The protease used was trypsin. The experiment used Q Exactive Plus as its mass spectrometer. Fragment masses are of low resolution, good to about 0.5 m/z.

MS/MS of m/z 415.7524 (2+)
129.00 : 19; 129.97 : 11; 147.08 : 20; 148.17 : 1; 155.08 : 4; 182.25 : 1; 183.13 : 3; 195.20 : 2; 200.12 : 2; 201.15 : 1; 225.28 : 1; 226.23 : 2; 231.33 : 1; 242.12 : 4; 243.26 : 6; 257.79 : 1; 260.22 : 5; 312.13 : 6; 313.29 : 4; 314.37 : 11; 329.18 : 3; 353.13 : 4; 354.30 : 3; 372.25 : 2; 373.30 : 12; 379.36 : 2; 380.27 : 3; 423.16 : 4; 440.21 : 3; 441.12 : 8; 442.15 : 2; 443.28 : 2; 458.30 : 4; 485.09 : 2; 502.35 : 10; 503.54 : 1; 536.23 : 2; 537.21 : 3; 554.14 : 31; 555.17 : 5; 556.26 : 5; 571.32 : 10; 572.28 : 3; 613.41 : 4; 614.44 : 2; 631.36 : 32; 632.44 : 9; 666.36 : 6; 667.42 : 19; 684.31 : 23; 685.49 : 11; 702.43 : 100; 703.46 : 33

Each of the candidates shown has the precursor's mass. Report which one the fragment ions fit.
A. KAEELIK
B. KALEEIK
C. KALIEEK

Answer: A (KAEELIK). In terms of matched b and y ions, the counts are 11 for A, 9 for B and 7 for C.

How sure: firm
Assignments:
ion	m/z
y1	147.08
y2	260.22
y3	373.30
y4	502.35
y5	631.36
y6	702.43
b3	329.18
b4	458.30
b5	571.32
b6	684.31
y2-H2O	242.12
y5-H2O	613.41
b2-NH3	183.13
b3-NH3	312.13
b4-H2O	440.21
b4-NH3	441.12
b6-H2O	666.36
b6-NH3	667.42
b4-NH3 13C	442.15
y4 13C	503.54
b5 13C	572.28
y5 13C	632.44
b6 13C	685.49
y6 13C	703.46